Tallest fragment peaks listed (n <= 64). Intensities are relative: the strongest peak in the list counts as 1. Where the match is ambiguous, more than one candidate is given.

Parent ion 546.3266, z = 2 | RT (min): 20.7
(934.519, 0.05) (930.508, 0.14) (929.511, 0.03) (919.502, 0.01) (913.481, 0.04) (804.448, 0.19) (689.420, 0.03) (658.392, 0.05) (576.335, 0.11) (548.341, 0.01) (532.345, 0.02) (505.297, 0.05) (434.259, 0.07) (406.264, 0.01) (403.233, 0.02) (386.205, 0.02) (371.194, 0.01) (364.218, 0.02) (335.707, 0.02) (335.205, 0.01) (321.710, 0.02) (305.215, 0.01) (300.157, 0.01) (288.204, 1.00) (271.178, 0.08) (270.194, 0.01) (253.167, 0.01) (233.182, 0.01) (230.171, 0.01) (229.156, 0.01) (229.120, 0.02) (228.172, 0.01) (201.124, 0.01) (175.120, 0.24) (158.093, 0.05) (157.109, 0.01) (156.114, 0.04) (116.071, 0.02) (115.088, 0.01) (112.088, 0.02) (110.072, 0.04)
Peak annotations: 112.088 is R-NH3 immonium, 157.109 is y(1)-H2O+, 158.093 is y(1)-NH3+, 175.120 is y(1)+, 201.124 is LD-CO internal, 229.120 is LD internal, 270.194 is y(2)-H2O+, 271.178 is y(2)-NH3+, 288.204 is y(2)+, 300.157 is ALD internal, 305.215 is tag ion, 371.194 is AALD internal, 386.205 is y(3)-NH3+, 403.233 is y(3)+, 406.264 is a(1)+, 434.259 is b(1)+, 505.297 is b(2)+, 548.341 is a(3)+, 576.335 is b(3)+, 658.392 is y(6)+, 689.420 is b(4)+, 804.448 is b(5)+
Sequence: (tmtpro)-EAALDLR
Confidence: almost certain
Formula: C41[13C]7H83N11[15N]2O15 | Monoisotopic mass: 1090.6307 Da | Explained intensity: 79% | Backbone bonds with an ion: 6 of 6 | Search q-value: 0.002 | Source protein: Collagen alpha-5(VI) chain (Col6a5, A6H584) | Location: 388-394 | Measured neutral mass: 1090.639 Da | Residues the ladder does not order: none

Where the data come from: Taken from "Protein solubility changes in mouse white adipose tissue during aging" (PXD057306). This sample is of Mus musculus origin. The study examines how protein solubility (the insoluble proteome) changes in mouse white adipose tissue with aging. Soluble and insoluble tissue fractions were labeled with 18-plex TMT, pooled into one mix, and analyzed as a series of basic pH reverse phase fractions. Recorded for this sample: run type: fraction series; material: white adipose tissue; fraction: basic pH reverse phase fraction 19. The protease here was trypsin. Instrument used: Q Exactive HF. Fragmentation used: HCD.